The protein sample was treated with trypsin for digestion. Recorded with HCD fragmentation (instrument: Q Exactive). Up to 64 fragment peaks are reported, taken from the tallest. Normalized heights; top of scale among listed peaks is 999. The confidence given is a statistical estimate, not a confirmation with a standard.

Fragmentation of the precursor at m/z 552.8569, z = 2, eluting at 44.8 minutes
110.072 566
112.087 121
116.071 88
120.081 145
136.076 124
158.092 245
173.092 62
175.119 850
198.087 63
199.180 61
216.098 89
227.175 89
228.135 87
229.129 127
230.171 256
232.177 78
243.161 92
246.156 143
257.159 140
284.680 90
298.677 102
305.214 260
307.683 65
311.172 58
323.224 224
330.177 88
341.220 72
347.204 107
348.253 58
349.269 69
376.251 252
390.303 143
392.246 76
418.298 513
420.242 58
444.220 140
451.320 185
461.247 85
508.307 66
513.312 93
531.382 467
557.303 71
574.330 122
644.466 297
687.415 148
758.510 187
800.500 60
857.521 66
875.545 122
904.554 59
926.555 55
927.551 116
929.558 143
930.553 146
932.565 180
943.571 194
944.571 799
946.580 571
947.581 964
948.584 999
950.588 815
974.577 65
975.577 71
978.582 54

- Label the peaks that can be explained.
    175.119 y1 +R
  246.156 y2 +A
  347.204 y3 +T
  461.247 y4 +N
  574.330 y5 +L
  687.415 y6 +I
  418.298 b1 +[TMTpro]-L
  531.382 b2 +I
  644.466 b3 +L
  758.510 b4 +N
  158.092 y1-NH3
  229.129 y2-NH3
  330.177 y3-NH3
  444.220 y4-NH3
  557.303 y5-NH3
  390.303 a1
  341.220 int ILN
  112.087 Imm-R-NH3
  305.214 tag ion

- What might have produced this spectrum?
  {"[TMTpro]-LILNTAR": "98%"}